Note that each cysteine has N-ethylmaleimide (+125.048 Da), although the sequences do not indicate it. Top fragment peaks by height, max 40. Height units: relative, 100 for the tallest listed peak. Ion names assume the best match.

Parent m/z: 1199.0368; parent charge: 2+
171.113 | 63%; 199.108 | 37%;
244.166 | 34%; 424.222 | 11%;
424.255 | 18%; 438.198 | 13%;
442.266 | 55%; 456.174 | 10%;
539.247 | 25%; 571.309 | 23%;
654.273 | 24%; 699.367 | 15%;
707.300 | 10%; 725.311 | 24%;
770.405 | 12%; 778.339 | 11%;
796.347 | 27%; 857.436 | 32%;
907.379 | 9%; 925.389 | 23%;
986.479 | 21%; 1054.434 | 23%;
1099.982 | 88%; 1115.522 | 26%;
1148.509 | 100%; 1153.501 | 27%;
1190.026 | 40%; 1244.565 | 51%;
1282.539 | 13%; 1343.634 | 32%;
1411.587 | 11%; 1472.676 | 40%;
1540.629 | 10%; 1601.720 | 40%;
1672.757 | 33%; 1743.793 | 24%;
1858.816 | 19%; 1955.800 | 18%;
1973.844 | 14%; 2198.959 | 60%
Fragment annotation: y2 +PK 244.17, y4 +PT 442.27, y5 +E 571.31, y6 +Q 699.37, y7 +A 770.41, y8 +S 857.44, y9 +E 986.48, y10 +E 1115.52, y11 +E 1244.57, y12 +V 1343.63, y13 +E 1472.68, y14 +E 1601.72, y15 +A 1672.76, y16 +A 1743.79, y17 +D 1858.82, y18 +D 1973.84, y20 +PQ 2198.96, y20(2+) 1099.98, y21(2+) +P 1148.51, b2 +TP 199.11, b4 +PQ 424.22, b5 +D 539.25, b6 +D 654.27, b7 +A 725.31, b8 +A 796.35, b9 +E 925.39, b10 +E 1054.43, b11 +V 1153.50, b12 +E 1282.54, b13 +E 1411.59, b14 +E 1540.63, b18 1955.80, y4-H2O 424.26, b7-H2O 707.30, b8-H2O 778.34, b9-H2O 907.38, a2 171.11, prec-H2O(2+) 1190.03, PPQD internal 438.20, PQDD internal 456.17
Best match: TPPQDDAAEEVEEESAQEPTPK
Match confidence: firm, 99%
Mods: none; Chemical formula: C99H153N25O44; Share of listed intensity explained: 100%; Backbone bonds with an ion: 18 of 21; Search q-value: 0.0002; Protein: Regulator of chromosome condensation (Rcc1, P25171); Location: 512-533; Neutral mass: 2396.059 Da

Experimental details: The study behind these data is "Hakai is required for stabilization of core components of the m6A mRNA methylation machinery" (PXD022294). The sample under study is from Drosophila melanogaster. Sample details: strain: S2R+; material: cells; silac mix: Hakai knockdown (heavy) vs lacZ control knockdown (light), forward. Enzymatic digestion was performed using trypsin. The measurements used Q Exactive Plus as the mass spectrometer and HCD for fragmentation.